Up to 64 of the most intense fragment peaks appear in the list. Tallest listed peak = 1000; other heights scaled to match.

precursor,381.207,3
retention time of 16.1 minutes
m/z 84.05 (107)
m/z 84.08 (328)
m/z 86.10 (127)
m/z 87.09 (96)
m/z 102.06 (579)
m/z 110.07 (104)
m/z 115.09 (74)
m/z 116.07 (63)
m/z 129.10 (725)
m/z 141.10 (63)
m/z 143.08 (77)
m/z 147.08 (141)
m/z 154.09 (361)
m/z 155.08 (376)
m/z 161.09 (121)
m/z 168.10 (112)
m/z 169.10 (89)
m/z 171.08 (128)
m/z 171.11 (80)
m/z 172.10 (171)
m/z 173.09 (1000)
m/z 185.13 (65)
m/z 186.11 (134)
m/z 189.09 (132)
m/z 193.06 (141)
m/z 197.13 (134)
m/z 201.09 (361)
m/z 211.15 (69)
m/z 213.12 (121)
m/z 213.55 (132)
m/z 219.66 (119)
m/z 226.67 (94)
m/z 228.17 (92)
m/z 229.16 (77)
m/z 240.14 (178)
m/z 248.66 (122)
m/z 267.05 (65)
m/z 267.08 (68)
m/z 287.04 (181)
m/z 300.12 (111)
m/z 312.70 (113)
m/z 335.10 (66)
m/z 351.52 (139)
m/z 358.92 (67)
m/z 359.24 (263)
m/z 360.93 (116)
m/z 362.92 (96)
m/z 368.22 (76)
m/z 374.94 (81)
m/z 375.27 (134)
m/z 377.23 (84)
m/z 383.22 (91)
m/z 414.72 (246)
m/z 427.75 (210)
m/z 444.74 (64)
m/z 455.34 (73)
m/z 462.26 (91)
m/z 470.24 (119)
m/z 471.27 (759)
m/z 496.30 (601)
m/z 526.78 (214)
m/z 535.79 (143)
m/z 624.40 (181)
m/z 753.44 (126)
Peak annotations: 84.05 [immonium E-18], 84.08 [immonium K-17], 86.10 [immonium L/I], 102.06 [immonium E], 110.07 [immonium H], 161.09 [internal ST-28], 171.08 [internal ST-18], 173.09 [a2], 189.09 [internal ST], 201.09 [b2], 248.66 [y4(2+)], 312.70 [y5(2+)], 359.24 [y3], 368.22 [y6-18(2+)], 377.23 [y6(2+)], 427.75 [y7(2+)], 462.26 [y8-18(2+)], 471.27 [y8(2+)], 496.30 [y4], 526.78 [y9-18(2+)], 535.79 [y9(2+)], 624.40 [y5], 753.44 [y6]
Sequences that fit: {"AESTEKHARL": "99%"}
Mods: none
Molecular formula: C47H80N16O17
Theoretical neutral mass: 1140.5887 Da
Bond coverage: 7 of 9
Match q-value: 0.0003
Taxon: Homo sapiens

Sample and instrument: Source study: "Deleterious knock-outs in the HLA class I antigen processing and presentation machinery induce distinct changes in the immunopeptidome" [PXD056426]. Origin (species): Homo sapiens. Sample conditions: strain: HAP1; material: cultured cells; extract: HLA class I immunopeptides (W6/32 immunoprecipitation). The analysis was done without digesting the sample with a protease. Data were collected with HCD fragmentation on Q Exactive HF.